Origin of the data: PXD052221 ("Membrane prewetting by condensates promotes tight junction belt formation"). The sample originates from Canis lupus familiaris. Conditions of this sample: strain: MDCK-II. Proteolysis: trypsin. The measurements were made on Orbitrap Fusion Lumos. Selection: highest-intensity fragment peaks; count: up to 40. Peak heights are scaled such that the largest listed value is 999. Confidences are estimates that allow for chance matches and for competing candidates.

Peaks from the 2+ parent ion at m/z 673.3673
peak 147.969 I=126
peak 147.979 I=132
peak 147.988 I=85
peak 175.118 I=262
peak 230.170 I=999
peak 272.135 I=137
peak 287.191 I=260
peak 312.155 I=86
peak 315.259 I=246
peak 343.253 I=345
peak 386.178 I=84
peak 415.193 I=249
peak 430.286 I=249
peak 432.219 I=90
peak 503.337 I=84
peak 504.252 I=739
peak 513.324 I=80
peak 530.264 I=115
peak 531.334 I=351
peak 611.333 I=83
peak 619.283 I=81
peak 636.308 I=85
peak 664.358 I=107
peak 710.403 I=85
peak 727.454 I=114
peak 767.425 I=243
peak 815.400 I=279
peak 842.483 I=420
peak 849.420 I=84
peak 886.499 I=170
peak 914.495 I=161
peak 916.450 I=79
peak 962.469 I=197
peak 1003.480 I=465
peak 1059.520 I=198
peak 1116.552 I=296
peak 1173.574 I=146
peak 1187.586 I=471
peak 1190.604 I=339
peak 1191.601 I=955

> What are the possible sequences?
(tmt)-ISTPVDTNNR, probability 99%

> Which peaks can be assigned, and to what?
175.118 y1 | 230.170 cleaved tag | 272.135 y2-NH3 | 312.155 PVD internal | 315.259 a1 | 343.253 b1 | 386.178 y3-NH3 | 430.286 b2 | 503.337 a3 | 504.252 y4 | 513.324 b3-H2O | 531.334 b3 | 619.283 y5 | 664.358 parent-H2O²⁺ | 727.454 b5 | 815.400 y7 | 842.483 b6 | 916.450 y8 | 1003.480 y9

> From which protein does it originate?
T-complex protein 1 subunit gamma (CCT3, A0A8C0T730), residues 140 to 149.

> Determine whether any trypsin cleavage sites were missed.
None were missed.

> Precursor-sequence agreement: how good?
We calculate m/z 673.3673, so the error is 0.0 ppm.

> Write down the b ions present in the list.
b1, b2, b3, b5 and b6.